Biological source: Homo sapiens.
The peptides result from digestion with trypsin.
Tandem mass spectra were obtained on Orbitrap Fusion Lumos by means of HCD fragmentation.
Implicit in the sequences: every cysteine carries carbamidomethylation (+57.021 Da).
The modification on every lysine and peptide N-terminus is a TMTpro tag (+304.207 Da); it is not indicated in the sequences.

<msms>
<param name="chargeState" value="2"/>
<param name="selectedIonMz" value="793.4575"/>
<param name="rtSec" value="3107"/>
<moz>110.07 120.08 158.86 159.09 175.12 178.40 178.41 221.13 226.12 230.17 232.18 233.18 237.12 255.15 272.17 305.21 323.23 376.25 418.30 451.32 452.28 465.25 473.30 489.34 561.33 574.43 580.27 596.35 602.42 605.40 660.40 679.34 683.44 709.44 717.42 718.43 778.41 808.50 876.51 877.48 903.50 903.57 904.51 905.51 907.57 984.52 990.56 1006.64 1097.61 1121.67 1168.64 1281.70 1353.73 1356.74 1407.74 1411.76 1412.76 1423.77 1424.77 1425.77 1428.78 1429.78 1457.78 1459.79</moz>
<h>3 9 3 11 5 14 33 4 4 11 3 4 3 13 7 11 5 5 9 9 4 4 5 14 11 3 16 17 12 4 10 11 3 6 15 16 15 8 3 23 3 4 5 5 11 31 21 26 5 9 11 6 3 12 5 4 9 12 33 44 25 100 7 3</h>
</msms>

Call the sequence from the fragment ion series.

Precursor m/z 793.4575 at 2+ works out to 1584.900 Da neutral mass.

y ladder (C-terminus first), start = water + proton (19.018):
y1 175.12: +156.10 = R
y2 272.17: +97.05 = P
y ion 596.35: +324.18 = an unresolved gap
y ion 709.44: +113.09 = L/I
y ion 808.50: +99.06 = V
y ion 907.57: +99.07 = V
y ion 1006.64: +99.07 = V
y ion 1121.67: +115.03 = D
MH+ - last y ion: 464.24 = C(+57.02) with the terminal +304.21

b series (read from the N-terminus; start 1.007, a proton):
b1 465.25: +464.24 = C(+57.02) with the terminal +304.21
b2 580.27: +115.02 = D
b3 679.34: +99.07 = V
b4 778.41: +99.07 = V
b5 877.48: +99.07 = V
b6 990.56: +113.08 = L/I

These steps get as far as CDVVVL<gap 324.18>PR, leaving the gaps open. L stands for leucine or isoleucine, which have the same mass.

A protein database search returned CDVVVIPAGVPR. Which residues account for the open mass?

PAGV weighs 324.180, for the gap of 324.18.
Its calculated mass is 1584.898 Da, and the precursor gives 1584.900.

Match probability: 0.99
Interpreted peaks:
m/z 175.12: y_1
m/z 226.12: PAG internal
m/z 255.15: y_2-NH3
m/z 272.17: y_2
m/z 305.21: tag ion
m/z 465.25: b_1
m/z 561.33: y_11(2+)
m/z 580.27: b_2
m/z 596.35: y_6
m/z 679.34: b_3
m/z 709.44: y_7
m/z 778.41: b_4
m/z 808.50: y_8
m/z 877.48: b_5
m/z 907.57: y_9
m/z 990.56: b_6
m/z 1006.64: y_10
m/z 1121.67: y_11